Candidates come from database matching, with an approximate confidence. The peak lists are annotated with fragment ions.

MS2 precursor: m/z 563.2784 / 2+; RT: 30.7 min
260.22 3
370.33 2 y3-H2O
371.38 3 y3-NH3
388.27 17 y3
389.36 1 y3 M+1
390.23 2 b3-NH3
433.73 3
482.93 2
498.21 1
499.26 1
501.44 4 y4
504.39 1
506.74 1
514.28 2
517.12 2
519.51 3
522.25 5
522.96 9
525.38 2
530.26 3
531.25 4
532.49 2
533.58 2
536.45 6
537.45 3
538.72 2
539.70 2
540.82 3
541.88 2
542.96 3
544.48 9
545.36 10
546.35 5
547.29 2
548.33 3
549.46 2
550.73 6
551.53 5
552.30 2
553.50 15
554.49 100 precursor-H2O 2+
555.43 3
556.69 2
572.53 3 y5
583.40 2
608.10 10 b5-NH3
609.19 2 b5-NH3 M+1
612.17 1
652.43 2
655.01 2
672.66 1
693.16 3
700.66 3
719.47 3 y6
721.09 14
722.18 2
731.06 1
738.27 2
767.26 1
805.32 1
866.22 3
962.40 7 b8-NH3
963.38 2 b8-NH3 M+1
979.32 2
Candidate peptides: {"QMM[Oxidation]M[Oxidation]AIQIK": "fair", "QM[Oxidation]MM[Oxidation]AIQIK": "speculative"}
Too few site-determining ions to place the modification firmly.
Neutral mass: 1124.542 Da

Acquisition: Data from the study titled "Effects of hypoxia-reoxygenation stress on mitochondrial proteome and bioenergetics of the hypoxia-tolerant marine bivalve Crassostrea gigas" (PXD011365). Species sampled: Magallana gigas. Sample conditions: material: gill mitochondria. Proteolytic enzyme: trypsin. Fragmentation was carried out by CID. Fragment tolerance: 0.5 m/z.